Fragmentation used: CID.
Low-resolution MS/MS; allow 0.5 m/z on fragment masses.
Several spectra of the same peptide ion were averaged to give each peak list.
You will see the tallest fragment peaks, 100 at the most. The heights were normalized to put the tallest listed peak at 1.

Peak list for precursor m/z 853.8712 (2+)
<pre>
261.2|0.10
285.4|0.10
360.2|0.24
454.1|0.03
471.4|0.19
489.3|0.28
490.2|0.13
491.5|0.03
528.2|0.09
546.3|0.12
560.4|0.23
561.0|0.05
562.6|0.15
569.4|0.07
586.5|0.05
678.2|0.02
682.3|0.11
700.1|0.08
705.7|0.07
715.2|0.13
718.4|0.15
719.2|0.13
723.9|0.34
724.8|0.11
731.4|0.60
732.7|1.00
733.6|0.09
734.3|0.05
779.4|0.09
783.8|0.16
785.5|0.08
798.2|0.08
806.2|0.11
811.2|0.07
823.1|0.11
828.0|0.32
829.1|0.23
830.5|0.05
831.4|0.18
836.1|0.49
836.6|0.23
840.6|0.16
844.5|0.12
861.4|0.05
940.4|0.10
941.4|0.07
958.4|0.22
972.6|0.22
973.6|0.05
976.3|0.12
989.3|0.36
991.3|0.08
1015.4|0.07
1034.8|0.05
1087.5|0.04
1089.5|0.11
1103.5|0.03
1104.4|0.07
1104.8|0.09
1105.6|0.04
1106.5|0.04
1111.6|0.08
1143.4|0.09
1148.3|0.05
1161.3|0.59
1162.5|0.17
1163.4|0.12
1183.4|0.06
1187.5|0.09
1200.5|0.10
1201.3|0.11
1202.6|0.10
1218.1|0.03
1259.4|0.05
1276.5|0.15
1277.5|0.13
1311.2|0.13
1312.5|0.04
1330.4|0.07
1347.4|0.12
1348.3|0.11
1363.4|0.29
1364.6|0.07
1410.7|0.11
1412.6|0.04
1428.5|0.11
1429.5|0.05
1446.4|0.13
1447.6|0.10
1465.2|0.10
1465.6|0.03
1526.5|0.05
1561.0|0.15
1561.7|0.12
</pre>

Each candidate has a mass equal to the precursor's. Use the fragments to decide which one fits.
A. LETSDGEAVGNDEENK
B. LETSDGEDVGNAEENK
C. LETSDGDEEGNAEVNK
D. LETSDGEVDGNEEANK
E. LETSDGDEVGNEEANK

The answer is C, LETSDGDEEGNAEVNK. In terms of matched b and y ions, the counts are 10 for A, 10 for B, 19 for C, 11 for D and 12 for E.

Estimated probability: 0.99
Annotated peaks: 732.7: y14 2+, 731.4: y7, 1161.3: y11, 989.3: y9, 723.9: y14-H2O 2+, 1363.4: y13, 489.3: y4, 360.2: y3, 560.4: y5, 958.4: b9-H2O, 1162.5: y11 isotope, 1276.5: y12, 718.4: b7, 1446.4: b14, 1277.5: y12 isotope, 976.3: b9, 1347.4: b13, 546.3: b5, 1428.5: b14-H2O, 682.3: y13 2+, 1348.3: b13 isotope, 1200.5: b12-H2O, 1447.6: b14 isotope, 261.2: y2, 1143.4: y11-H2O, 528.2: b5-H2O, 1015.4: b10-H2O, 1330.4: b13-NH3, 1104.4: y10, 1364.6: y13 isotope, 1259.4: y12-NH3, 1087.5: y10-NH3